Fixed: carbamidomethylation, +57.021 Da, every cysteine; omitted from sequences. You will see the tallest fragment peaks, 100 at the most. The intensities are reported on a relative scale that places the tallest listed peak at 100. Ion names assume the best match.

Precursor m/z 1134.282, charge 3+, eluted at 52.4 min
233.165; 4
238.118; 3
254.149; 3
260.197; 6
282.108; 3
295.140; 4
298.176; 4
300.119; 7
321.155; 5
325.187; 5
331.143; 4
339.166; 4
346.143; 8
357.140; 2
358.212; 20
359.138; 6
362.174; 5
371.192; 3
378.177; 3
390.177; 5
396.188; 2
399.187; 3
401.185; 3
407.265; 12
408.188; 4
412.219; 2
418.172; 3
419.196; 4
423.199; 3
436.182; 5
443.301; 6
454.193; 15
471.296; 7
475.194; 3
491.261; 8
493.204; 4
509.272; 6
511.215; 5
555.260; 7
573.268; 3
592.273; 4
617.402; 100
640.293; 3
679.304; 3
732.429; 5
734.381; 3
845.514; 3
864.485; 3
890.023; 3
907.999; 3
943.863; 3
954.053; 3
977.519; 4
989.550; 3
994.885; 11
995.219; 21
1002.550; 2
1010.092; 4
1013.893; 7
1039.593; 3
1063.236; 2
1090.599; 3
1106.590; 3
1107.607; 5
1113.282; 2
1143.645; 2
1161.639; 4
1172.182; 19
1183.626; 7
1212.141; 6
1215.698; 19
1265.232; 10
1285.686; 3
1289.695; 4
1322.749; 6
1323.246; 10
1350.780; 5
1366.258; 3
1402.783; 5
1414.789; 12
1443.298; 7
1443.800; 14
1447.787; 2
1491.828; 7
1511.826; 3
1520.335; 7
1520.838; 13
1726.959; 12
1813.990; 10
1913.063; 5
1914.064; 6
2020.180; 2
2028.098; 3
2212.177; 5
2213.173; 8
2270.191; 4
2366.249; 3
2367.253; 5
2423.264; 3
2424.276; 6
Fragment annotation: y2 +IK = 260.197 | y3 +F = 407.265 | y5 +PL = 617.402 | y6 +D = 732.429 | y7 +L = 845.514 | y9 +GH = 1039.593 | y12 +PTI = 1350.780 | y18^2 = 1010.092 | y21^2 +PQV = 1172.182 | y22^2 +S = 1215.698 | y23^2 +V = 1265.232 | y24^2 +D = 1322.749 | y25^2 +S = 1366.258 | y26^2 +P = 1414.789 | y27^2 +G = 1443.298 | y28^2 +P = 1491.828 | y29^2 +G = 1520.335 | y29^3 = 1013.893 | b3 +TLM(+15.99) = 362.174 | b4 +G = 419.196 | b6 +PG = 573.268 | y29-17^2 = 1511.826 | b3-64 = 298.176 | b4-18 = 401.185 | b6-64 = 509.272 | b6-18 = 555.260 | int(PSD-18) = 282.108 | int(PSD) = 300.119 | int(PQV) = 325.187 | int(PGPS) = 339.166 | int(GPSD) = 357.140 | int(PLF) = 358.212 | int(M(+15.99)GPG) = 359.138 | int(PSDV) = 399.187 | int(VSPQ) = 412.219 | int(GHLD) = 423.199 | int(PGPSD) = 454.193 | int(PLFI) = 471.296 | y24^2 isotope = 1323.246 | y27^2 isotope = 1443.800 | y29^2 isotope = 1520.838
Putative IDs:
* TLM(+15.99)GPGPSDVSPQVLQALSRPTIGHLDPLFIK, 0.99
PTMs: oxidation on M3; Calculated monoisotopic mass: 3399.8224 Da; Share of listed intensity explained: 59%; Taxon: Aliivibrio salmonicida; Precursor neutral mass: 3399.824 Da; Residues whose order the peaks leave open: T1-M3, P12-V14, L15-R20, P21-I23, G24-H25, P28-L29, I31-K32

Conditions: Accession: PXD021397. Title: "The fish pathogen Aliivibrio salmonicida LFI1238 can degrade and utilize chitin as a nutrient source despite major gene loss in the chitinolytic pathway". Source organism: Aliivibrio salmonicida LFI1238. Sample conditions: strain: LFI1238; medium: minimal medium with 1% beta-chitin as sole carbon source; time: mid-exponential phase. Digestion: trypsin. Which instrument and fragmentation? Q Exactive and HCD.